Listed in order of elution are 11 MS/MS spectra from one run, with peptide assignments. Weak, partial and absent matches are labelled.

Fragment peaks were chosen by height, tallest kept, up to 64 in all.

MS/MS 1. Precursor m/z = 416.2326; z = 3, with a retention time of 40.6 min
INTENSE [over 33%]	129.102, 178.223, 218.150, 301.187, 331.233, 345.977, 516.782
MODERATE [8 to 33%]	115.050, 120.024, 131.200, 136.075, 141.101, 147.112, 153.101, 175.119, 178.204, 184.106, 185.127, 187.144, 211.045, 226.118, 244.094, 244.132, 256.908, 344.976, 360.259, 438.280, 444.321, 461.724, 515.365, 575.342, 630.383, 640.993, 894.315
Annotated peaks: 147.112 is y1 +K, 218.150 is y2 +A, 331.233 is y3 +I, 444.321 is y4 +I, 515.365 is y5 +A, 630.383 is y6 +D, 244.132 is b2 +DK, 129.102 is y1-H2O, 226.118 is b2-H2O
Proposed peptide: DKMK(gg)DAIIAK
Posterior probability: 90%
Other candidates: DK(gg)MKDAIIAK (confidence 5%)
The doubt is over which residue is modified.
Mods: a diglycine remnant of ubiquitin on K4
Taxon: Homo sapiens
Order not shown by the fragments: D1-K2, M3-K4

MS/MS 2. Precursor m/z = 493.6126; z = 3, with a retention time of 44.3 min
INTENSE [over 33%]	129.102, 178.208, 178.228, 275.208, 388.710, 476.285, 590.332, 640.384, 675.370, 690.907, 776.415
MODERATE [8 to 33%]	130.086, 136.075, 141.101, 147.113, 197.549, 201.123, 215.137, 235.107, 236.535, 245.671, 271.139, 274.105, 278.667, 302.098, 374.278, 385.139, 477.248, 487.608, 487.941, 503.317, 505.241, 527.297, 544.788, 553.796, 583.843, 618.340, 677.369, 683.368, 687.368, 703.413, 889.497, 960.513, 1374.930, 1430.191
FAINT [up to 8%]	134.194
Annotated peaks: 147.113 is y1 +K, 275.208 is y2 +K, 374.278 is y3 +V, 503.317 is y4 +E, 618.340 is y5 +D, 675.370 is y6 +G, 776.415 is y7 +T, 388.710 is y7^2+, 889.497 is y8 +L, 683.368 is y11^2+ +K(gg)YA, 590.332 is b4, 703.413 is b5 +L, 129.102 is y1-H2O, 130.086 is y1-NH3, 553.796 is y10-NH3^2+, 487.608 is parent-H2O^3+, 487.941 is parent-NH3^3+, 215.137 is int LT, 235.107 is int YA, 274.105 is int TGD, 302.098 is int GDE, 477.248 is int K(gg)YA, 136.075 is immonium Y
Proposed peptide: LK(gg)YALTGDEVKK
Posterior probability: 99%
Mods: a diglycine remnant of ubiquitin on K2
Order not shown by the fragments: K2-A4

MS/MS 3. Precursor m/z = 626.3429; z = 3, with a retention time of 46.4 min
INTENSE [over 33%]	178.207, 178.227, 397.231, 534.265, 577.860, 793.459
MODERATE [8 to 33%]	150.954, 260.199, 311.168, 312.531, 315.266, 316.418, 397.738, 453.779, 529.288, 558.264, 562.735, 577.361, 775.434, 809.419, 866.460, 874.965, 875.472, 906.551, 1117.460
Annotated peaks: 260.199 is y2 +LK, 793.459 is y7, 397.231 is y7^2+, 906.551 is y8 +L, 453.779 is y8^2+, 874.965 is y15^2+, 809.419 is b14^2+, 866.460 is y15-NH3^2+, 311.168 is b3-H2O, 875.472 is y15^2+ isotope
Proposed peptide: KAEVEGK(gg)DLPEHAVLK
Posterior probability: 85%
Other candidates: K(gg)AEVEGKDLPEHAVLK (confidence 5%)
The doubt is over which residue is modified.
Mods: a diglycine remnant of ubiquitin on K7
Taxon: Homo sapiens
Order not shown by the fragments: A2-D8, P10-V14, L15-K16

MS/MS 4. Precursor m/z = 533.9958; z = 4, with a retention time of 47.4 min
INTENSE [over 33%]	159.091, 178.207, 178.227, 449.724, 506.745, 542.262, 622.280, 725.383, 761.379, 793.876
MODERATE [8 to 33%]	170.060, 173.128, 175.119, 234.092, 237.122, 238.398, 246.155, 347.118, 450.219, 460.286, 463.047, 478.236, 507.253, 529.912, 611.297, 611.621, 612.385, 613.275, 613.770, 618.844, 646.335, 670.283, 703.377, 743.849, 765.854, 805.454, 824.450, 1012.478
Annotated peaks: 175.119 is y1 +R, 246.155 is y2 +A, 460.286 is y4 +TL, 761.379 is y7 +DDA, 449.724 is y8^2+ +H, 478.236 is y9^2+ +G, 1012.478 is y10 +G, 506.745 is y10^2+, 542.262 is y11^2+ +A, 622.280 is y12^2+ +C(cam), 793.876 is y14^2+ +TK(gg), 347.118 is b2 +WC(cam), 613.275 is y12-H2O^2+, 613.770 is y12-NH3^2+, 159.091 is immonium W
Proposed peptide: WC(cam)TVTK(gg)C(cam)AGGHDDATLAR
Posterior probability: 99%
Mods: carbamidomethylation on C2, a diglycine remnant of ubiquitin on K6 and carbamidomethylation on C7
Taxon: Homo sapiens
Order not shown by the fragments: W1-C2, T3-V4, T5-K6, D12-A14, T15-L16

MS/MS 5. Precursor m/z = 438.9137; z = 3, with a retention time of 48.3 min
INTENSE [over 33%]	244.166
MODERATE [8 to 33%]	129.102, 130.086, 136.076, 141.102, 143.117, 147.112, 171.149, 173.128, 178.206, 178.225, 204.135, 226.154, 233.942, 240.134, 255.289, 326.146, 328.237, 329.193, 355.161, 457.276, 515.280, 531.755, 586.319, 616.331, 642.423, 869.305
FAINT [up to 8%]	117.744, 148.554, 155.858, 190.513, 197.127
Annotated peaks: 147.112 is y1 +K, 244.166 is y2 +P, 616.331 is y6, 457.276 is b3 +K(gg)LT, 586.319 is b4 +E, 129.102 is y1-H2O, 130.086 is y1-NH3, 226.154 is y2-H2O, 328.237 is a2
Proposed peptide: K(gg)LTELGTVDPK
Posterior probability: 99%
Mods: a diglycine remnant of ubiquitin on K1
Taxon: Homo sapiens
Order not shown by the fragments: K1-T3, G6-D9

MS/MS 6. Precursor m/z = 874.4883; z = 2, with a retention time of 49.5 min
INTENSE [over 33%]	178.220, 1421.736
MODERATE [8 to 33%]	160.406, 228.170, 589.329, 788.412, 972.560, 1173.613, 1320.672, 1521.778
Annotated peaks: 589.329 is y4, 788.412 is y6 +AQ, 972.560 is y8 +AL, 1173.613 is y10 +NS, 1320.672 is y11 +F, 1421.736 is y12 +T, 228.170 is b2 +VK
Proposed peptide: VKVTFNSALAQK(gg)EAK
Posterior probability: 90%
Other candidates: VKVTFNSALAQKEAK(gg) (confidence 5%)
The doubt is over which residue is modified.
Mods: a diglycine remnant of ubiquitin on K12
Taxon: Homo sapiens
Order not shown by the fragments: V1-K2, N6-S7, A8-L9, A10-Q11, K12-K15

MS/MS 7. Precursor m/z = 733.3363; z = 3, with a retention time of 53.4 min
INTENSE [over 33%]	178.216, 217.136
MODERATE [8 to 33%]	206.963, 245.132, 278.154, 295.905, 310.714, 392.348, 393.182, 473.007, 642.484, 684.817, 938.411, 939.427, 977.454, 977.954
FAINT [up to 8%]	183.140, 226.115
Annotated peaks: 278.154 is y2 +MK, 393.182 is y3 +D, 938.411 is y8, 977.454 is y16^2+, 245.132 is b2 +MI, 217.136 is a2, 977.954 is y16^2+ isotope
Proposed peptide: MIESVTDNQK(gg)STEEVDMK
Posterior probability: 60%

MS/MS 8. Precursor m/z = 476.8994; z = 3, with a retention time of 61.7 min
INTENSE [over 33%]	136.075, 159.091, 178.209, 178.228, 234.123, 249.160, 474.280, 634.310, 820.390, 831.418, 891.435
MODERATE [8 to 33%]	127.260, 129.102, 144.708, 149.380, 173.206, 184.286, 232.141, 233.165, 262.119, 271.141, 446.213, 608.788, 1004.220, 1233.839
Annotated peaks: 474.280 is y3 +GK(gg)R, 634.310 is y4 +C(cam), 820.390 is y5 +W, 891.435 is y6 +A, 446.213 is y6^2+, 262.119 is b2 +NF, 234.123 is a2, 136.075 is immonium Y, 159.091 is immonium W
Proposed peptide: NFLYAWC(cam)GK(gg)R
Posterior probability: 99%
Mods: carbamidomethylation on C7 and a diglycine remnant of ubiquitin on K9
Taxon: Homo sapiens
Order not shown by the fragments: N1-F2, L3-Y4, G8-R10

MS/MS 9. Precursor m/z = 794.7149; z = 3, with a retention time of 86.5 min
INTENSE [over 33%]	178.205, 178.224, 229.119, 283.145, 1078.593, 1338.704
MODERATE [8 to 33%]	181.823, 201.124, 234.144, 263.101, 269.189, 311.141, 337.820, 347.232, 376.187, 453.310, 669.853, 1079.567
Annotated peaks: 234.144 is y2 +SK, 347.232 is y3 +L, 1078.593 is y8, 1338.704 is y10 +PY, 669.853 is y10^2+, 229.119 is b2 +ID, 376.187 is b3 +F, 201.124 is a2, 263.101 is int DF, 283.145 is int FY-CO, 311.141 is int FY
Proposed peptide: IDFYFDENPYFENK(gg)VLSK
Posterior probability: 90%
Mods: a diglycine remnant of ubiquitin on K14
Taxon: Homo sapiens
Order not shown by the fragments: I1-D2, Y4-N8, P9-Y10, F11-V15, S17-K18

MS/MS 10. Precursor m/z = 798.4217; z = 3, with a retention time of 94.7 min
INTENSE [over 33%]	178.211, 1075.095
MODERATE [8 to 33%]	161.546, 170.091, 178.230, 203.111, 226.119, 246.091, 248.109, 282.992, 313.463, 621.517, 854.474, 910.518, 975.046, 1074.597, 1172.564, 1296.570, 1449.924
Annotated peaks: 910.518 is y14^2+, 1074.597 is y17^2+ +AEQ, 246.091 is b2 +NM, 1075.095 is y17^2+ isotope
Proposed peptide: NMAEQIIQEIYSQIQSK(gg)KK
Posterior probability: 25%
Other candidates: NMAEQIIQEIYSQIQSKK(gg)K (confidence 25%); NMAEQIIQEIYSQIQSKKK(gg) (confidence 5%)
The doubt is over which residue is modified.

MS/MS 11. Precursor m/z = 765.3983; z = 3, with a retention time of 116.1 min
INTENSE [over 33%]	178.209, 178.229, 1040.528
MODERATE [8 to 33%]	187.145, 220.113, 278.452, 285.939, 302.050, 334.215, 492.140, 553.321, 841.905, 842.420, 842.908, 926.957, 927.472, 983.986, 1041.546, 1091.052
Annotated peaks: 841.905 is y12^2+, 926.957 is y14^2+ +GI, 983.986 is y15^2+ +N, 1040.528 is y16^2+ +L, 1091.052 is y17^2+ +T, 187.145 is a2
Proposed peptide: ITLNGIYQFIMDRFPFYR
Posterior probability: 90%
Mods: none
Order not shown by the fragments: G5-I6, Y7-R18

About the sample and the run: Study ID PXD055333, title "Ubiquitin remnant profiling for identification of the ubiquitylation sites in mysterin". Species sampled: Homo sapiens. HEK293T lysates trypsin-digested; K-ε-GG ubiquitin remnant peptides enriched (PTMScan kit); EASY-nLC 1200 C18 120-min gradient; Orbitrap Fusion Lumos DDA, HCD 30%. Conditions of this sample: strain: HEK293T; material: cells; genotype: mysterin RING finger and RZ finger mutant (H4014N/H4509A) overexpression; extract: K-ε-GG ubiquitin remnant peptide enrichment. The enzyme used for digestion was trypsin. Instrument: Orbitrap Fusion Lumos, HCD.